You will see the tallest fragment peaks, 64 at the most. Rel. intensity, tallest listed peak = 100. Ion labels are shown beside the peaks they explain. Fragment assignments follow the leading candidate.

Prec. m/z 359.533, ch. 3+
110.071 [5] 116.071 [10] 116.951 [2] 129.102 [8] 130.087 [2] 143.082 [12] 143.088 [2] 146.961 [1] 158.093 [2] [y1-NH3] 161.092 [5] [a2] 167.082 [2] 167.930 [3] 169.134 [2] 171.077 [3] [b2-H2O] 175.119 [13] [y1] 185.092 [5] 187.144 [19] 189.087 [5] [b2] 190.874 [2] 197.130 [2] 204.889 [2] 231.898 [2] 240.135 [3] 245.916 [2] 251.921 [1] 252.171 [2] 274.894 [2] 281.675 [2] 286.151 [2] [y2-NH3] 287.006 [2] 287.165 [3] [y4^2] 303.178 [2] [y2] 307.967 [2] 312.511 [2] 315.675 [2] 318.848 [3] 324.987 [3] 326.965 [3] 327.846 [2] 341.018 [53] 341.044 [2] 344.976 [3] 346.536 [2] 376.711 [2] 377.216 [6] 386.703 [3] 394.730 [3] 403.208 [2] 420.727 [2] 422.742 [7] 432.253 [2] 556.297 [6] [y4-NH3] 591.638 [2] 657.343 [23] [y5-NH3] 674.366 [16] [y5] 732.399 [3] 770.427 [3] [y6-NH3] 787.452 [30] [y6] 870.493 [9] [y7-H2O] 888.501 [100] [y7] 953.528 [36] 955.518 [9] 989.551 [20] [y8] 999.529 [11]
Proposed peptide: STTLTNRQR
Chance of being right: 0.99
Explained intensity: 49%
Source protein: DNA-binding protein RFXANK (RFXANK, O14593)
Protein positions: 70-78
Measured neutral mass: 1075.577 Da
Residues whose order the peaks leave open: N6-R7

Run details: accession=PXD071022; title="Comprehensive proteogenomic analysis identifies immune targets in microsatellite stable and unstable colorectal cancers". The sample is from Homo sapiens. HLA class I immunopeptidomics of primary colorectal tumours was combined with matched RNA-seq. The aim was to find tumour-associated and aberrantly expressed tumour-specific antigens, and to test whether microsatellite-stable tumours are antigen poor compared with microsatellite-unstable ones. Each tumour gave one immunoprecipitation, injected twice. Sample details: material: primary tumor tissue (colon); clinical group: colorectal adenocarcinoma; extract: HLA class I peptides (W6/32 immunoprecipitation). No protease step here; the peptides were measured undigested. Which instrument? Orbitrap Ascend.